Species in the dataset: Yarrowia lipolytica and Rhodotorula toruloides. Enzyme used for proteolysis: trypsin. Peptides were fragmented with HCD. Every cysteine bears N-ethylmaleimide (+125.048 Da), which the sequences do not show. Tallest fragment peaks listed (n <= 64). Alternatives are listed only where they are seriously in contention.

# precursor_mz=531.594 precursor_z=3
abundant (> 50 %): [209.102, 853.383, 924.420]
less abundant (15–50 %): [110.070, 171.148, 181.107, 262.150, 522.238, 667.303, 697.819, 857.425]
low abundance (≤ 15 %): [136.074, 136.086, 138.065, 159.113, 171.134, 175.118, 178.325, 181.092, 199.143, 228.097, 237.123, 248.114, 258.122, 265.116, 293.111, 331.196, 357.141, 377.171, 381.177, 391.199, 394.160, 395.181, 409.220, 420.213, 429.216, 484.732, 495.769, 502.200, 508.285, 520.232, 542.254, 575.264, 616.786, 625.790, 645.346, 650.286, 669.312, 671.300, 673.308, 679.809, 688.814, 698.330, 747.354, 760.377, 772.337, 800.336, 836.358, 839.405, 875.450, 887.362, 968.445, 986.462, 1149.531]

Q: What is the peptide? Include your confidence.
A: VVGSTYEPN[Deamidated]HVAYR, probability 0.99

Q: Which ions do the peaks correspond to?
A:
  110.070 Imm-H
  136.074 Imm-Y
  171.148 a2
  175.118 y1
  199.143 b2
  394.160 int. TYE
  409.220 y3
  429.216 y7²⁺
  484.732 y8-H2O²⁺
  508.285 y4
  575.264 y9²⁺
  616.786 y10-H2O²⁺
  625.790 y10²⁺
  645.346 y5
  669.312 y11²⁺
  688.814 y12-H2O²⁺
  697.819 y12²⁺
  747.354 y13²⁺
  760.377 y6
  857.425 y7
  968.445 y8-H2O
  986.462 y8
  1149.531 y9

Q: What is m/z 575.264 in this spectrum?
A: m/z 575.264 = y9²⁺; the last 9 residues (YEPNHVAYR), charge 2+.

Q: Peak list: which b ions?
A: b2.

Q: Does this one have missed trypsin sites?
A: There are none.